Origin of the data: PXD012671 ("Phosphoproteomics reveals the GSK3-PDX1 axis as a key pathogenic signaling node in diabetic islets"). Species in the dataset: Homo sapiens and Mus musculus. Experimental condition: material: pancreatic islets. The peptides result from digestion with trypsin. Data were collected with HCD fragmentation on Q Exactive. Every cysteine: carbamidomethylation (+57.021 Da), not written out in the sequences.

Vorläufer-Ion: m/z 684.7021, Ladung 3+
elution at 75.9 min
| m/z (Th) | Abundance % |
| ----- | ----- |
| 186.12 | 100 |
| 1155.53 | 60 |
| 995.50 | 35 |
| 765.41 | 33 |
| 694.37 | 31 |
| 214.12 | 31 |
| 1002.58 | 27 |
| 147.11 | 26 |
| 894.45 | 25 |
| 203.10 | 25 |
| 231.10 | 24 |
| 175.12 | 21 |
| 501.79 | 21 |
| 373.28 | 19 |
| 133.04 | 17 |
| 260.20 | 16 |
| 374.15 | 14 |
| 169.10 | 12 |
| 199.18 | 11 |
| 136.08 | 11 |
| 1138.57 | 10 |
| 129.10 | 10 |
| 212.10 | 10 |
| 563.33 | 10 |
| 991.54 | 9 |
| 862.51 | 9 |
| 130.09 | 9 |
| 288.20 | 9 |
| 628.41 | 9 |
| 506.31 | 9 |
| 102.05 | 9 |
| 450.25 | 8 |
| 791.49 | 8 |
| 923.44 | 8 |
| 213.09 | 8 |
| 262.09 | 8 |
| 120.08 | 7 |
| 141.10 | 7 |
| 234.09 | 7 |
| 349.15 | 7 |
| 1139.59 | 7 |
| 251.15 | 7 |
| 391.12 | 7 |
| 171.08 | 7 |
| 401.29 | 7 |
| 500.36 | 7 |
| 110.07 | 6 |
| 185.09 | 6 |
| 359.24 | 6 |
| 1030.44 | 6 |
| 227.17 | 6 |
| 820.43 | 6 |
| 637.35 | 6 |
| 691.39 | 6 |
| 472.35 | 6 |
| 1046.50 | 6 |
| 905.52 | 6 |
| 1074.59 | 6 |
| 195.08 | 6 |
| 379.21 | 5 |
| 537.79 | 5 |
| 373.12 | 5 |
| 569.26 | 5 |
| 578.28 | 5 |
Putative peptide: LHQALQETEPNYQVLIR, 99%
Chemical formula: C91H146N26O28
Monoisotopic mass: 2051.0800 Da
Mass error: +2.2 ppm
Explained intensity: 20%
Bond coverage: 13 of 16
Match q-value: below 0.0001
Protein: Annexin A9 (ANXA9, O76027)
Protein positions: 279-295
Measured neutral mass: 2051.084 Da
Labelled peaks:
m/z 175.12: y1 +R
m/z 288.20: y2 +I
m/z 401.29: y3 +L
m/z 500.36: y4 +V
m/z 628.41: y5 +Q
m/z 905.52: y7 +NY
m/z 1002.58: y8 +P
m/z 501.79: y8++
m/z 251.15: b2 +LH
m/z 379.21: b3 +Q
m/z 450.25: b4 +A
m/z 563.33: b5 +L
m/z 691.39: b6 +Q
m/z 820.43: b7 +E
m/z 102.05: immonium E
m/z 110.07: immonium H
m/z 136.08: immonium Y
Likely interfering peptide: NVCTEAGMFAIR (2+), giving b2 214.12, y3 359.24, b3 374.15, y4 506.31, y5 637.35, y6 694.37, y7 765.41, y8 894.45, y9 995.50, y10 1155.53